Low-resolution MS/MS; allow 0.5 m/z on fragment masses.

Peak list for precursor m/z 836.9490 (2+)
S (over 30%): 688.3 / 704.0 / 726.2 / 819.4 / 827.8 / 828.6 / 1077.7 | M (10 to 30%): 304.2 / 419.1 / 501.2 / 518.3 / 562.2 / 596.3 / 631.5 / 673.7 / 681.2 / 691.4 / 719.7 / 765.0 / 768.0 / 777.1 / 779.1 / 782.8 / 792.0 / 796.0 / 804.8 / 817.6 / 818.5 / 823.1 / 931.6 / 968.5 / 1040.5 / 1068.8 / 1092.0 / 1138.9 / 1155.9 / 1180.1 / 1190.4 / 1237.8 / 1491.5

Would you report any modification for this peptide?
Yes. The peptide carries the following: oxidation on M6.

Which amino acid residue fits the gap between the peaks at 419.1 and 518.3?
Taking the difference yields 99.2, in agreement with valine (V), residue mass 99.1.

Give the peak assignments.
304.2 y2 +ER; 419.1 y3 +D; 518.3 y4 +V; 631.5 y5 +L; 688.3 y6 +G; 817.6 y7 +E; 1077.7 y9 +M(ox)L; 1190.4 y10 +L; 596.3 b5; 1155.9 b10; 501.2 y4-NH3; 968.5 b8-NH3; 1237.8 b11-NH3; 827.8 precursor-H2O^2+

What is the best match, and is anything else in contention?
QQLLLM(ox)LEGLVDER (near certain)

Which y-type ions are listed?
y2, y3, y4, y5, y6, y7, y9 and y10.